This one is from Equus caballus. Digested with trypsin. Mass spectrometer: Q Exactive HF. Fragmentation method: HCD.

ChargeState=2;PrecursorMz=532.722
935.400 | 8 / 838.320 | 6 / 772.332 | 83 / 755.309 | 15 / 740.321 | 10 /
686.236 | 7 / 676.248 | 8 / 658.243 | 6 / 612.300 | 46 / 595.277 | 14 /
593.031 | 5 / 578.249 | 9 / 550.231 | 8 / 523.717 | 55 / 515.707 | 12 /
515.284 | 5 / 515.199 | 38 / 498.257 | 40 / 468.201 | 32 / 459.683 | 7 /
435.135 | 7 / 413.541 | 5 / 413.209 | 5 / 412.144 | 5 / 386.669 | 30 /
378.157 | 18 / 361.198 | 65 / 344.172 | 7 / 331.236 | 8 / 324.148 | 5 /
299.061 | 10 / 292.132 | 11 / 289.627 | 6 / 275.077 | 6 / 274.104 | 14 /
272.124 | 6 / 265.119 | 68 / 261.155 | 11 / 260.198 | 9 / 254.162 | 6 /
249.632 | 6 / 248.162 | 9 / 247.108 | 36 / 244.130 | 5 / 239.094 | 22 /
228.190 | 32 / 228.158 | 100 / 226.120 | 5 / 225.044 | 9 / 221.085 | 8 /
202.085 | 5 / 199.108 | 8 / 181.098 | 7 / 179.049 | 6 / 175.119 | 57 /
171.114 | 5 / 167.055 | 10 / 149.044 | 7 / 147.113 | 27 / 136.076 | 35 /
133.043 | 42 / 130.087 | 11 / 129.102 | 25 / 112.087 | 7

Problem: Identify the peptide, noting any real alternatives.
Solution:
* EYC[+57.0215]NHWR, firm

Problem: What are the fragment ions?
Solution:
175.119 y1
361.198 y2
498.257 y3
612.300 y4
772.332 y5
386.669 y5++
935.400 y6
468.201 y6++
344.172 y2-NH3
595.277 y4-NH3
755.309 y5-NH3
378.157 y5-NH3++
459.683 y6-NH3++
435.135 b3-H2O
686.236 b5-H2O
265.119 a2
523.717 p-H2O++
324.148 int HW
112.087 imm R-NH3
133.043 imm C(cam)
136.076 imm Y

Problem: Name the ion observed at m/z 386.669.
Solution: Ion y5++ is the peak at m/z 386.669: the last 5 residues (CNHWR), charge 2+.

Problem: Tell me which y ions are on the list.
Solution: y1, y2, y3, y4, y5 and y6.

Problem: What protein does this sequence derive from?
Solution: Alpha-galactosidase (GLA, A0A9L0SJG7), residues 280 to 286.